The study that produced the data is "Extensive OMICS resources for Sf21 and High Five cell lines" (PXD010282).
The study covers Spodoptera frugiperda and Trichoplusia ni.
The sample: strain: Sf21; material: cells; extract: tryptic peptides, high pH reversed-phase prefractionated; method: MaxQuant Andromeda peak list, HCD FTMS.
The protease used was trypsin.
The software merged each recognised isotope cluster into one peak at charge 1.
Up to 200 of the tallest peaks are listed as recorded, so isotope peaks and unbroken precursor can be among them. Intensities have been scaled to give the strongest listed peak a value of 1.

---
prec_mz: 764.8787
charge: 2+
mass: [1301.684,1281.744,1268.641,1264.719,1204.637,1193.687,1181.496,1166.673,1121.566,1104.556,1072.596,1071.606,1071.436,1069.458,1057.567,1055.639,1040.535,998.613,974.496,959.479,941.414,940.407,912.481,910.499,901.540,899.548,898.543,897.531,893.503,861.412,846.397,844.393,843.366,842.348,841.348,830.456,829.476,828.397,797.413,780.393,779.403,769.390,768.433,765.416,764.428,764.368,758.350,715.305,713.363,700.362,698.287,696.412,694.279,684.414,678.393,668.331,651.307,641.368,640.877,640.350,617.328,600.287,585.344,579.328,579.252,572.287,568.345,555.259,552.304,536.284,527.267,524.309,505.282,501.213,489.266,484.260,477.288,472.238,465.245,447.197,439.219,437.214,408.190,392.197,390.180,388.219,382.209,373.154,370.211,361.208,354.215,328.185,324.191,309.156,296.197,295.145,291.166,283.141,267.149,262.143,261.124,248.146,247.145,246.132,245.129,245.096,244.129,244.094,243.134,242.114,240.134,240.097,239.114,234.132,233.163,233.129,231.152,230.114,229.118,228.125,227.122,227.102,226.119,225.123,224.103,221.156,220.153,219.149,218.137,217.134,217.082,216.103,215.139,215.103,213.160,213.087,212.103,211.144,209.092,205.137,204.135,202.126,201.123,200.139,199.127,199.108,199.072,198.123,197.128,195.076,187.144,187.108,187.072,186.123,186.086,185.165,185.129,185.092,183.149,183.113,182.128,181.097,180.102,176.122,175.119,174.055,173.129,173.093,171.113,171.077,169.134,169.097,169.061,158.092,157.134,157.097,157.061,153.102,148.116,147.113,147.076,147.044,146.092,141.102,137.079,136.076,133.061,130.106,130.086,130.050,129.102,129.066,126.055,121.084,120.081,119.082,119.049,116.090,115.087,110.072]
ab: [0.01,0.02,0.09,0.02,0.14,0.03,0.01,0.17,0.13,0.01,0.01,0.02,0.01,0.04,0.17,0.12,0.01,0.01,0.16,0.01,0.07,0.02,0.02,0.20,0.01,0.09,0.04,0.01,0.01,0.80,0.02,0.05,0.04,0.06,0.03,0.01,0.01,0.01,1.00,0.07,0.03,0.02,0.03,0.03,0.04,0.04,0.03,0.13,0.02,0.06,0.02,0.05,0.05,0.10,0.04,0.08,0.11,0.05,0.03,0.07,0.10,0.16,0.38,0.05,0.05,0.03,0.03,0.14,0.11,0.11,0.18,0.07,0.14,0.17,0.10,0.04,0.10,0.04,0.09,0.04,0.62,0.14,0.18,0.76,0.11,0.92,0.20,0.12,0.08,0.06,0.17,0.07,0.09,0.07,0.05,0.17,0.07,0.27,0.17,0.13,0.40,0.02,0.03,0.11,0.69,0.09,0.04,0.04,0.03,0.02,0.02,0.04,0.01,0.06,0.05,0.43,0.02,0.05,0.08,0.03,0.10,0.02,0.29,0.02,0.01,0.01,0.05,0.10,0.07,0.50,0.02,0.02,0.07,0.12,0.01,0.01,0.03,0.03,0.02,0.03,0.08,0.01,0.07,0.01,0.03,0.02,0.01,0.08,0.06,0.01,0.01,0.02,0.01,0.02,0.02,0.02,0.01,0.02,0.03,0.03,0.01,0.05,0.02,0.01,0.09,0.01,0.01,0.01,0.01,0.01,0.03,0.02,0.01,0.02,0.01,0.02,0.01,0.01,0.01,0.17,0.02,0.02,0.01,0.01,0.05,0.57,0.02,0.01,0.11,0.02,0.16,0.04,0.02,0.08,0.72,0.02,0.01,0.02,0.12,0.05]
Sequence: YPFFLPM(ox)QQVDK, 99%
Modifications: oxidation on M7; Calculated monoisotopic mass: 1527.7432 Da; Intensity explained: 43%; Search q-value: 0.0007; Precursor neutral mass: 1527.743 Da; Order not shown by the fragments: Y1-P2, P6-M7
Fragment assignments:
147.113: y1
262.143: y2
361.208: y3
489.266: y4
617.328: y5
861.412: y7
974.496: y8
1121.566: y9
1268.641: y10
261.124: b2
408.190: b3
555.259: b4
129.102: y1-H2O
130.086: y1-NH3
244.129: y2-H2O
472.238: y4-NH3
700.362: y6-CH4SO
797.413: y7-CH4SO
844.393: y7-NH3
910.499: y8-CH4SO
1057.567: y9-CH4SO
1204.637: y10-CH4SO
1301.684: y11-CH4SO
390.180: b3-H2O
1104.556: b9-CH4SO
233.129: a2
527.267: a4
373.154: int PM(ox)Q
392.197: int PFF
501.213: int PM(ox)QQ
505.282: int PFFL
715.305: int PM(ox)QQVD
120.081: F immonium
136.076: Y immonium
121.084: F immonium M+1
130.106: y1-H2O M+1
137.079: Y immonium M+1
148.116: y1 M+1
234.132: a2 M+1